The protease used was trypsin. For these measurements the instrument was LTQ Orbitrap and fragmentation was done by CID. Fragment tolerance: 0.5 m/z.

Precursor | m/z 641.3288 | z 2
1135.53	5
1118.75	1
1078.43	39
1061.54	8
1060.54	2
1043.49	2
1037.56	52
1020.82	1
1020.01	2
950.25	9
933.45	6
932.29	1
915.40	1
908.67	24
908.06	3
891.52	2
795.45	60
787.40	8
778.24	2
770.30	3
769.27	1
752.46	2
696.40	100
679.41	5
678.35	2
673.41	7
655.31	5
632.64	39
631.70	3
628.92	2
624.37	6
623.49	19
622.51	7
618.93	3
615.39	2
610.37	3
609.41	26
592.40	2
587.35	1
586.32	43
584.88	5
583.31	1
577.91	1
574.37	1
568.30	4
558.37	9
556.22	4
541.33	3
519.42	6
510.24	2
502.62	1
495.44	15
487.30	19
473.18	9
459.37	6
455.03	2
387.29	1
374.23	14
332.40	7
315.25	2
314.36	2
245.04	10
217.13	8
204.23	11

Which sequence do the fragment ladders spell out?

Precursor m/z 641.3288, charge 2+, neutral mass 1280.643 Da.

For the y series, read from the C-terminus and start from water plus a proton (19.018):
y2 204.23: +185.21 = maybe A + N, or G + K/Q; order not shown
y3 332.40: +128.17 = K/Q
y4 495.44: +163.04 = Y
y5 609.41: +113.97 = N
y6 696.40: +86.99 = S
y7 795.45: +99.05 = V
y8 908.67: +113.22 = L/I
y9 1037.56: +128.89 = E
Step from the final y ion to the whole peptide (MH+): 244.09 = maybe D + E, or F + P, or L/I + M, or M(+15.99) + P; order not shown

Here is the b series, read from the N-terminus and starting from a proton (1.007):
b2 245.04: +244.03 = maybe D + E, or F + P, or L/I + M, or M(+15.99) + P; order not shown
b3 374.23: +129.19 = E
b4 487.30: +113.07 = L/I
b5 586.32: +99.02 = V
b6 673.41: +87.09 = S
b7 787.40: +113.99 = N
b9 1078.43: +291.03 = maybe K/Q + Y; order not shown
b10 1135.53: +57.10 = G
The last b ion falls 128.11 short of MH+ minus water, which corresponds to K/Q

These singly charged ions give only part of the sequence: [gap 244.03]ELVSNY(K/Q)G(K/Q). Mass does not tell L from I, so L stands for either.

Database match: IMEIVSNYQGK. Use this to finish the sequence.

IM accounts for the 244.03 gap (calc. 244.125).
Calculated mass 1280.643 Da; observed 1280.643 Da.

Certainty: near certain
Ion assignments: y2 at 204.23, a2 at 217.13, b2 at 245.04, y3-NH3 at 315.25, y3 at 332.40, b3 at 374.23, y8++ at 455.03, a4 at 459.37, b4 at 487.30, y4 at 495.44, y9++ at 519.42, a5 at 558.37, b5-H2O at 568.30, y10++ at 584.88, b5 at 586.32, b5 iso1 at 587.35, y5 at 609.41, y5 iso1 at 610.37, prec-H2O++ at 632.64, b6-H2O at 655.31, b6 at 673.41, y6-NH3 at 679.41, y6 at 696.40, b7 at 787.40, y7 at 795.45, y8-NH3 at 891.52, y8 at 908.67, b8-NH3 at 933.45, y9 at 1037.56, b9-H2O at 1060.54, b9-NH3 at 1061.54, b9 at 1078.43, b10 at 1135.53